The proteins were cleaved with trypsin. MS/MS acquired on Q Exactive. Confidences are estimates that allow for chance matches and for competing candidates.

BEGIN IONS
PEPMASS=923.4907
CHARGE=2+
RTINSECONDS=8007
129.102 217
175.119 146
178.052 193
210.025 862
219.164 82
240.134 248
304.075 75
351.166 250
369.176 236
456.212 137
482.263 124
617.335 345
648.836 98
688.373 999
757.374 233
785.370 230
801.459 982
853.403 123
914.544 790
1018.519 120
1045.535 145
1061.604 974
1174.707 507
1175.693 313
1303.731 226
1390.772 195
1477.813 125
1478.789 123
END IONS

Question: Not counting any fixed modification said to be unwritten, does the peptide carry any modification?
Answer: Yes, the peptide is modified: cyclisation to pyroglutamate on the N-terminus.

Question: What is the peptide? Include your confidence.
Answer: (-17.03)-QKESSELFIIASNLQR
Confidence: 99%
Lower-ranked matches: none close

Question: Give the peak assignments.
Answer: 175.119 -> y1, 240.134 -> b2, 351.166 -> b3-H2O, 369.176 -> b3, 456.212 -> b4, 617.335 -> y5, 688.373 -> y6, 757.374 -> a7, 785.370 -> b7, 801.459 -> y7, 914.544 -> y8, 1045.535 -> b9, 1061.604 -> y9, 1174.707 -> y10, 1303.731 -> y11, 1390.772 -> y12, 1477.813 -> y13

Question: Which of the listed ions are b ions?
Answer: b2, b3, b4, b7 and b9.